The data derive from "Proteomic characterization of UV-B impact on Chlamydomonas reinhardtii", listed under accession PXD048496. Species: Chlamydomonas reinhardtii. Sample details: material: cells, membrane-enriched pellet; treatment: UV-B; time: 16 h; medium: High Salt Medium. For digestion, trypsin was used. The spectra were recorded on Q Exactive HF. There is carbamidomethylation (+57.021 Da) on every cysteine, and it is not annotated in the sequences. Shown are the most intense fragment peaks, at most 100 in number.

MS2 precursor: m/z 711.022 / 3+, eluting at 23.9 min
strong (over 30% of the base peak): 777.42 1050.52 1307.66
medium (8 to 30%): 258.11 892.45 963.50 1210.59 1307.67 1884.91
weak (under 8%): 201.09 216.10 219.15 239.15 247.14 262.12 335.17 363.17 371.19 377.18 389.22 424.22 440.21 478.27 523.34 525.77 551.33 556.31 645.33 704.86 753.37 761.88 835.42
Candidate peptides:
  VFSGAFNTPSSTTAREPYAK (90%)
PTMs: none | Protein match: Mitochondrial NADH:ubiquinone oxidoreductase 23 kDa subunit (CHLRE_14g617826v5, Q6QAY4) | Protein positions: 2-21 | Protein's organism: Chlamydomonas reinhardtii | Observed mass: 2130.044 Da | Residues the ladder does not order: V1-F2, S3-F6, P9-E16, P17-K20
Peaks accounted for:
| m/z | ion |
|---|---|
| 478.27 | y4 |
| 1307.66 | y12 |
| 704.86 | y13(2+) |
| 761.88 | y14(2+) |
| 1884.91 | y18 |
| 247.14 | b2 |
| 645.33 | y12-H2O(2+) |
| 753.37 | y14-NH3(2+) |
| 219.15 | a2 |
| 216.10 | int NT |
| 262.12 | int FN |
| 363.17 | int FNT |